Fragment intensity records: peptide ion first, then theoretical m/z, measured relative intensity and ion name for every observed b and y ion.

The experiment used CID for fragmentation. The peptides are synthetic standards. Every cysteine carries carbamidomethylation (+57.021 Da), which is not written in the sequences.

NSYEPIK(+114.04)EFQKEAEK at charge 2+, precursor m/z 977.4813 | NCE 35
347.193; 8 [y3]
365.146; 9 [b3]
440.232; 2 [y7++]
473.735; 1 [b7++]
476.235; 9 [y4]
494.188; 5 [b4]
591.241; 2 [b5]
604.330; 10 [y5]
625.822; 7 [y9++]
675.820; 1 [b10++]
682.364; 3 [y10++]
704.325; 3 [b6]
730.891; 100 [y11++]
732.389; 5 [y6]
795.412; 17 [y12++]
804.389; 4 [b12++]
839.907; 4 [b13++]
876.944; 26 [y13++]
879.457; 16 [y7]
904.429; 16 [b14++]
920.460; 33 [y14++]
946.463; 8 [b7]
1008.500; 19 [y8]
1075.505; 4 [b8]
1222.574; 2 [b9]
1250.638; 19 [y9]
1350.632; 5 [b10]
1363.722; 3 [y10]
1460.774; 51 [y11]
1478.727; 3 [b11]
1589.817; 8 [y12]
1607.770; 4 [b12]
1678.807; 6 [b13]
1807.850; 1 [b14]

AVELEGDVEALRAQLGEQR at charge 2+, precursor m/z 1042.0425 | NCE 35
303.178; 12 [y2]
413.239; 3 [b4]
432.220; 1 [y3]
489.242; 8 [y4]
542.282; 3 [b5]
571.325; 34 [y10++]
602.326; 8 [y5]
635.847; 5 [y11++]
641.836; 1 [b12++]
677.354; 6 [b13++]
685.381; 100 [y12++]
714.330; 5 [b7]
730.384; 8 [y6]
741.383; 3 [b14++]
742.894; 5 [y13++]
771.405; 71 [y14++]
801.421; 29 [y7]
813.399; 3 [b8]
826.436; 1 [b16++]
835.926; 6 [y15++]
892.469; 57 [y16++]
942.441; 6 [b9]
956.990; 3 [y17++]
957.522; 8 [y8]
1006.524; 4 [y18++]
1013.479; 3 [b10]
1126.563; 4 [b11]
1141.644; 12 [y10]
1282.664; 9 [b12]
1353.701; 9 [b13]
1369.755; 4 [y12]
1481.759; 12 [b14]
1594.844; 5 [b15]
1651.865; 3 [b16]
1780.908; 18 [b17]
1783.930; 3 [y16]
1908.966; 5 [b18]

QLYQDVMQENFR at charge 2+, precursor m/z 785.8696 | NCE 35
322.187; 8 [y2]
405.213; 11 [b3]
436.230; 21 [y3]
533.272; 3 [b4]
565.273; 39 [y4]
583.767; 11 [y9++]
648.299; 8 [b5]
665.298; 18 [y10++]
693.331; 53 [y5]
721.840; 5 [y11++]
747.367; 13 [b6]
824.372; 100 [y6]
878.408; 8 [b7]
923.440; 29 [y7]
1006.466; 8 [b8]
1038.467; 42 [y8]
1135.509; 5 [b9]
1166.526; 24 [y9]
1249.552; 5 [b10]
1329.589; 29 [y10]
1396.620; 5 [b11]